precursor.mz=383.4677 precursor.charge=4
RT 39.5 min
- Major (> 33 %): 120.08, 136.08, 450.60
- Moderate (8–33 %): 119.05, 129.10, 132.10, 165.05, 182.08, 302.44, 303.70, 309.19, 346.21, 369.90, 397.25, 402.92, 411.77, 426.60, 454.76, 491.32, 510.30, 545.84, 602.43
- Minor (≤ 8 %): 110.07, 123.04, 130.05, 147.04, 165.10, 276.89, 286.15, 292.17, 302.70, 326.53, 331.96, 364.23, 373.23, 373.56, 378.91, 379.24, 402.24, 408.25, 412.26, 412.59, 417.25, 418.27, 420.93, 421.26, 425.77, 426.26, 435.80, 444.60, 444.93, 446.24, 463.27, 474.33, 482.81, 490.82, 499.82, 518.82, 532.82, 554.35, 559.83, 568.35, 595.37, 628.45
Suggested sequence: [Acetyl]-SRPVRNRKVVDY
Probability: 0.98
PTMs: acetylation on the N-terminus | Formula: C66H111N23O19 | Precursor error: -0.6 ppm | Matched intensity: 33% | Cleavages seen: 6 of 11 | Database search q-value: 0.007 | Protein match: Nuclear ubiquitous casein and cyclin-dependent kinase substrate 1 (NUCKS1, Q9H1E3) | Taxon: Homo sapiens
What each peak is: y1 at 182.08, b1 at 130.05, b2 at 286.15, b7 2+ at 454.76, b8 2+ at 518.82, b8 3+ at 346.21, b9 2+ at 568.35, b11 3+ at 450.60, b8-NH3 2+ at 510.30, b9-NH3 2+ at 559.83, imm(Y) at 136.08

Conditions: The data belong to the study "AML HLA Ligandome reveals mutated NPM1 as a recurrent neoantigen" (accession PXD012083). Sampled organism(s): Homo sapiens. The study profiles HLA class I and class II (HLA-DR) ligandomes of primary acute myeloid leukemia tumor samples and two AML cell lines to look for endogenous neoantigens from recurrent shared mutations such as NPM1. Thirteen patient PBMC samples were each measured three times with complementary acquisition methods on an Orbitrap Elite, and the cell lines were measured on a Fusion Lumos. The sample: material: peripheral blood mononuclear cells; clinical group: acute myeloid leukemia; extract: HLA-bound peptides (immunoprecipitation). Was there a digestion step? No, the peptides were measured without protease treatment. Which fragmentation method? HCD.